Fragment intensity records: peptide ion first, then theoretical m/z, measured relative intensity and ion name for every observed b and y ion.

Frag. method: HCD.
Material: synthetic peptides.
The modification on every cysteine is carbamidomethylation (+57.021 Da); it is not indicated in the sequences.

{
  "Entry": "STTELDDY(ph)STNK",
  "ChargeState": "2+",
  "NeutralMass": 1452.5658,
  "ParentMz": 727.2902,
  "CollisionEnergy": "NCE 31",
  "masses": [147.11, 189.09, 261.16, 290.13, 362.20, 419.18, 449.24, 461.66, 518.21, 532.26, 633.25, 692.27, 807.29, 922.32, 1035.40, 1164.45, 1265.49],
  "heights": [5, 14, 10, 4, 8, 14, 14, 3, 6, 2, 4, 19, 31, 100, 73, 17, 21],
  "annotation": ["y1", "b2", "y2", "b3", "y3", "b4", "y4", "y7^2", "y8^2", "b5", "y10^2", "y5", "y6", "y7", "y8", "y9", "y10"]
}

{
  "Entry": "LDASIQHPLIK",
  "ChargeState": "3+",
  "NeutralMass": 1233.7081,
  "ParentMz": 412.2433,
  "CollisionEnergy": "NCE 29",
  "masses": [147.11, 187.14, 229.12, 235.67, 260.20, 300.16, 304.20, 373.28, 387.19, 424.77, 468.29, 470.33, 503.81, 561.32, 607.39, 735.45, 848.54, 862.44, 935.57, 975.53],
  "heights": [48, 6, 49, 4, 26, 4, 3, 12, 7, 16, 42, 100, 28, 38, 51, 55, 24, 13, 33, 9],
  "annotation": ["y1", "y3^2", "b2", "y4^2", "y2", "b3", "y5^2", "y3", "b4", "y7^2", "y8^2", "y4", "y9^2", "y10^2", "y5", "y6", "y7", "b8", "y8", "b9"]
}

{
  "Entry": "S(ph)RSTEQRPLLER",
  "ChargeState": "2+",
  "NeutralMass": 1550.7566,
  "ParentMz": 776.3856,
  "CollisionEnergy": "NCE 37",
  "masses": [175.12, 304.16, 456.27, 614.84, 627.38, 692.89, 911.54],
  "heights": [100, 8, 8, 14, 50, 26, 19],
  "annotation": ["y1", "y2", "y7^2", "y10^2", "y5", "y11^2", "y7"]
}

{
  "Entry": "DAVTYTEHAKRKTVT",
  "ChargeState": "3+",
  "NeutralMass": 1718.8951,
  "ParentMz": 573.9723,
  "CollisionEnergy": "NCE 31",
  "masses": [120.07, 187.07, 286.14, 387.19, 470.79, 535.31, 585.83, 604.38, 667.36, 717.89, 732.47, 767.42, 803.51, 940.57],
  "heights": [3, 29, 9, 4, 4, 3, 13, 2, 36, 100, 1, 36, 3, 2],
  "annotation": ["y1", "b2", "b3", "b4", "y8^2", "y9^2", "y10^2", "y5", "y11^2", "y12^2", "y6", "y13^2", "y7", "y8"]
}

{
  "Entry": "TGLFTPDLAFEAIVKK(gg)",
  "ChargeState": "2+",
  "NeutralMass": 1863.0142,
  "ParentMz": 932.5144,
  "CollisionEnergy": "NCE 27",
  "masses": [261.16, 272.16, 389.25, 419.23, 488.32, 520.28, 672.44, 672.88, 723.40, 796.94, 801.48, 948.55, 1019.59, 1132.67, 1344.75, 1376.71, 1445.80, 1592.87],
  "heights": [10, 23, 18, 7, 8, 17, 6, 15, 11, 8, 8, 13, 15, 5, 100, 4, 21, 7],
  "annotation": ["y1", "b3", "y2", "b4", "y3", "b5", "y5", "y11^2", "y12^2", "y13^2", "y6", "y7", "y8", "y9", "y11", "b13", "y12", "y13"]
}

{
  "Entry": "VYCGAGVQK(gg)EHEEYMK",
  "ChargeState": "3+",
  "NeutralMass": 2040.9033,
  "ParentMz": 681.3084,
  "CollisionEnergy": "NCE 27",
  "masses": [147.11, 263.14, 278.15, 423.17, 668.30, 672.31, 699.30, 746.35, 781.87, 810.38, 836.36, 890.39, 971.92],
  "heights": [12, 13, 5, 9, 6, 49, 5, 19, 12, 66, 7, 100, 20],
  "annotation": ["y1", "b2", "y2", "b3", "y9^2", "b11^2", "y5", "y11^2", "y12^2", "y13^2", "y6", "y14^2", "y15^2"]
}

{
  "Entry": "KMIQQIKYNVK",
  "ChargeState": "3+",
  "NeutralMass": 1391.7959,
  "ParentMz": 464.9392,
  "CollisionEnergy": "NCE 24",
  "masses": [147.11, 510.80, 523.29, 567.34, 623.85, 629.34, 632.86, 651.38, 742.43],
  "heights": [8, 4, 8, 42, 8, 4, 100, 12, 4],
  "annotation": ["y1", "y8^2", "y4", "y9^2", "b10^2", "b5", "y10^2", "y5", "b6"]
}

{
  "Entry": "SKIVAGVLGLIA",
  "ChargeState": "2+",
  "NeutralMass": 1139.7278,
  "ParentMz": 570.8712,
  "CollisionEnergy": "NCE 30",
  "masses": [203.14, 216.13, 328.21, 329.22, 373.24, 384.75, 413.26, 428.29, 469.81, 486.33, 499.32, 556.35, 655.41, 713.46, 768.50, 825.52, 938.60],
  "heights": [48, 6, 2, 4, 2, 5, 13, 10, 5, 3, 10, 5, 16, 2, 12, 70, 100],
  "annotation": ["y2", "b2", "b7^2", "b3", "y4", "b8^2", "b9^2", "b4", "b10^2", "y5", "b5", "b6", "b7", "y8", "b8", "b9", "b10"]
}

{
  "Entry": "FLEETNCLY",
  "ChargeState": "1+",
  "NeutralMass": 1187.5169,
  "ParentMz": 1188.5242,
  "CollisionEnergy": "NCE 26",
  "masses": [261.16, 390.20, 455.20, 519.24, 569.24, 620.29, 670.29, 734.34, 799.33, 894.37, 928.37, 1007.45],
  "heights": [11, 19, 23, 24, 22, 25, 21, 56, 17, 100, 21, 66],
  "annotation": ["b2", "b3", "y3", "b4", "y4", "b5", "y5", "b6", "y6", "b7", "y7", "b8"]
}

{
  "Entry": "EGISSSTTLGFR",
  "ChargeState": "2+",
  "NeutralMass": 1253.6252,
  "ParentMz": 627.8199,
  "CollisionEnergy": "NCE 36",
  "masses": [175.12, 187.07, 300.16, 379.21, 492.29, 593.34, 694.39, 781.42, 868.45, 955.48, 1125.59],
  "heights": [24, 33, 5, 14, 10, 11, 18, 29, 38, 100, 4],
  "annotation": ["y1", "b2", "b3", "y3", "y4", "y5", "y6", "y7", "y8", "y9", "y11"]
}

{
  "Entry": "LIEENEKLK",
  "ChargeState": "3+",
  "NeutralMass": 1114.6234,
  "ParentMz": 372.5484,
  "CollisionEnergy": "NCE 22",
  "masses": [147.11, 227.18, 260.20, 316.19, 380.71, 388.29, 445.23, 501.78, 517.33, 631.38, 760.42, 889.46],
  "heights": [10, 15, 6, 3, 6, 6, 100, 91, 4, 13, 16, 10],
  "annotation": ["y1", "b2", "y2", "y5^2", "y6^2", "y3", "y7^2", "y8^2", "y4", "y5", "y6", "y7"]
}

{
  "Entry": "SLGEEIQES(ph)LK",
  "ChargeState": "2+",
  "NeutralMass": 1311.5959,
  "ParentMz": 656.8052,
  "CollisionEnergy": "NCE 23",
  "masses": [147.11, 201.12, 258.14, 260.20, 387.19, 427.20, 516.23, 556.24, 556.75, 613.29, 629.31, 684.30, 757.37, 797.38, 886.42, 926.42, 1055.47, 1112.49],
  "heights": [8, 45, 10, 31, 13, 9, 10, 9, 23, 10, 14, 12, 3, 22, 3, 24, 9, 100],
  "annotation": ["y1", "b2", "b3", "y2", "b4", "y3", "b5", "y4", "y9^2", "y10^2", "b6", "y5", "b7", "y6", "b8", "y7", "y8", "y9"]
}

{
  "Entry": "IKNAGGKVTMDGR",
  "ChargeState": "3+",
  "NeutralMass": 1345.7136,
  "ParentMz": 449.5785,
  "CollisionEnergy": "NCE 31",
  "masses": [175.12, 232.14, 242.19, 290.13, 335.21, 347.17, 356.23, 384.74, 432.22, 460.73, 478.21, 496.25, 553.27, 579.26, 617.32, 669.40, 678.32, 768.47, 920.46, 991.50],
  "heights": [7, 44, 14, 3, 5, 24, 3, 2, 6, 9, 38, 17, 12, 100, 35, 9, 40, 4, 3, 1],
  "annotation": ["y1", "y2", "b2", "y5^2", "b7^2", "y3", "b3", "b8^2", "y8^2", "y9^2", "y4", "y10^2", "y11^2", "y5", "y12^2", "b7", "y6", "b8", "y9", "y10"]
}